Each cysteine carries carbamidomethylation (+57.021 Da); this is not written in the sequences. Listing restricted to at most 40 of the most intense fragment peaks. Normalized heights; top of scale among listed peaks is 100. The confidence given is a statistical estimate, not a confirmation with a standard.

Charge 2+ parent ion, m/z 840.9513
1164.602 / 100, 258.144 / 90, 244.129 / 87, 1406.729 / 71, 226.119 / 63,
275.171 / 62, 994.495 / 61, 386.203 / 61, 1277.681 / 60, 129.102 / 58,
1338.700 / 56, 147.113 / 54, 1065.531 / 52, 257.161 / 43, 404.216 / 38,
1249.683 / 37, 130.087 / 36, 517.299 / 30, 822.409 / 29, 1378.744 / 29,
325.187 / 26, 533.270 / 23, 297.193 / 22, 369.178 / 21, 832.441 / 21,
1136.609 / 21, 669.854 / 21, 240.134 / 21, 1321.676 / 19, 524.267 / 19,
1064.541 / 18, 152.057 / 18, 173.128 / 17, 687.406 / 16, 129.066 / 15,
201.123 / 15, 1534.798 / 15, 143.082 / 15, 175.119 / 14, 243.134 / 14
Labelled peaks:
y1: 147.113
y2: 275.171
y3: 404.216
y4: 517.299
y6: 687.406
y12: 1338.700
y12^2: 669.854
b2: 143.082
b3: 244.129
b10: 994.495
b11: 1065.531
b11^2: 533.270
b12: 1164.602
b13: 1277.681
b14: 1406.729
b15: 1534.798
y1-H2O: 129.102
y1-NH3: 130.087
y2-H2O: 257.161
y2-NH3: 258.144
y3-H2O: 386.203
y12-NH3: 1321.676
b3-H2O: 226.119
b4-H2O: 325.187
b11-H2O^2: 524.267
a12: 1136.609
a13: 1249.683
p-NH3^2: 832.441
internal TV-CO: 173.128
internal TV: 201.123
internal IE: 243.134
First choice: AATVPDRAPDAVIEQK, 0.99
Modified residues: none; Chemical formula: C72H121N21O25; Precursor mass error: +2.3 ppm; Explained intensity: 87%; Cleavages seen: 9 of 15; Source protein: MaoC-like domain-containing protein (maoc-1, Q19058); Position in protein: 156-171; Observed mass: 1679.888 Da; Order taken from the database: P5-D10

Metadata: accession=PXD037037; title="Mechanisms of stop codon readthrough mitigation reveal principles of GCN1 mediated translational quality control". Species listed for the study: Caenorhabditis elegans and Homo sapiens. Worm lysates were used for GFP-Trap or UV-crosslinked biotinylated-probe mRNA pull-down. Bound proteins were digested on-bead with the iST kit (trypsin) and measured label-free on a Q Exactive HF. Digestion of the proteins employed trypsin. Measured on Q Exactive HF (HCD).